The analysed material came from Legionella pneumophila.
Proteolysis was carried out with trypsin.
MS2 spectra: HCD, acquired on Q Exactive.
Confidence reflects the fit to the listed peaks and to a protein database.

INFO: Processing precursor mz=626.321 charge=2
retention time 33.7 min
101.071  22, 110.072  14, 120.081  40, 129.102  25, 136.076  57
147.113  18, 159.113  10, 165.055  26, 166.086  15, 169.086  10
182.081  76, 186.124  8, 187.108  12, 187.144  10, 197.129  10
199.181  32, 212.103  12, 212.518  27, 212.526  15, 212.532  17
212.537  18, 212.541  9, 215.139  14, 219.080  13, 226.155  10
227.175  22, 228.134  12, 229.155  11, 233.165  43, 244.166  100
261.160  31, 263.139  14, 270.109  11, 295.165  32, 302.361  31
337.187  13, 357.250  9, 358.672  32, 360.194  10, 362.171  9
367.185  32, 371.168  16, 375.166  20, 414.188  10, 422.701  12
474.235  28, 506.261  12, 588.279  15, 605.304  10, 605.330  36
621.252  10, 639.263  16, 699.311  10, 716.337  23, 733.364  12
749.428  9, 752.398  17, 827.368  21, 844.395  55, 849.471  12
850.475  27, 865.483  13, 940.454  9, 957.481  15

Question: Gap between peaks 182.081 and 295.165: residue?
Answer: The gap equals 113.084 and corresponds to leucine or isoleucine (L/I), which has a residue mass of 113.084.

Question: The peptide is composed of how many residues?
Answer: The peptide has 10 residues.

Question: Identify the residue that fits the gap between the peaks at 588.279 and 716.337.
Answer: For a gap of 128.058, the match is glutamine (Q), with residue mass 128.059.

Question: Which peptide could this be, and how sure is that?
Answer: NPYVNQQIIY
Match confidence: high, 99%

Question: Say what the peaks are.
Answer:
mz,ion
182.081,y1
295.165,y2
212.103,b2
375.166,b3
474.235,b4
588.279,b5
716.337,b6
844.395,b7
957.481,b8
699.311,b6-NH3
827.368,b7-NH3
940.454,b8-NH3
360.194,int. PYV
371.168,int. NQQ
101.071,Q immonium
136.076,Y immonium